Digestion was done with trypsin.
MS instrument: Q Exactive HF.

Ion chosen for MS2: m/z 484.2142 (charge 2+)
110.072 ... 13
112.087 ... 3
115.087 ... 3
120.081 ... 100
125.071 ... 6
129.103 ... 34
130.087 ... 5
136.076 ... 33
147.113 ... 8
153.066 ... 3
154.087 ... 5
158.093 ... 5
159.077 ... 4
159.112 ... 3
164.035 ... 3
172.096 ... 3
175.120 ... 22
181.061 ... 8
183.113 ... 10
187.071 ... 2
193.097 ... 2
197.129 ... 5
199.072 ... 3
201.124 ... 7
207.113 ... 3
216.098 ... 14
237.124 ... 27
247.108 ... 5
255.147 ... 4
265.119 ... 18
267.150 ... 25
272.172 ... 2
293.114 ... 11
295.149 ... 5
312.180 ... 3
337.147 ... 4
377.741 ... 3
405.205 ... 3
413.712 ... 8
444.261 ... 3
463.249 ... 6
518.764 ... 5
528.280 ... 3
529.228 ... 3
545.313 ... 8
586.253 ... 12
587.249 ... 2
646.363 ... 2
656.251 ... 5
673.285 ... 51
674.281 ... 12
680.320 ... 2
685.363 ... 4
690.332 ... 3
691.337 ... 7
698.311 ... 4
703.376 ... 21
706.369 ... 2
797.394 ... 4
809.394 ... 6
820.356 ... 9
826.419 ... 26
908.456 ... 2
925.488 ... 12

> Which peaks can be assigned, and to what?
175.12 -> y1 +R | 312.18 -> y2 +H | 529.23 -> y4 +GC[Carbamidomethyl] | 265.12 -> y4^2 | 586.25 -> y5 +G | 673.29 -> y6 +S | 337.15 -> y6^2 | 820.36 -> y7 +F | 295.15 -> b2 +FF | 656.25 -> b6 | 158.09 -> y1-NH3 | 267.15 -> a2 | 110.07 -> imm(H) | 112.09 -> imm(R-NH3) | 120.08 -> imm(F)

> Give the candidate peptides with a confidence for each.
FFSGGC[Carbamidomethyl]HR, 0.99

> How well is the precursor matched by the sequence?
The calculated m/z equals 484.2138; accordingly, the error equals +0.9 ppm.

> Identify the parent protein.
Tissue factor pathway inhibitor 2 (TFPI2, P48307), residues 125 to 132.

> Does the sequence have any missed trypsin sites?
No missed cleavages.

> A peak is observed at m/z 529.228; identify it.
Peak m/z 529.228 -> y4: the last 4 residues (GCHR), charge 1+.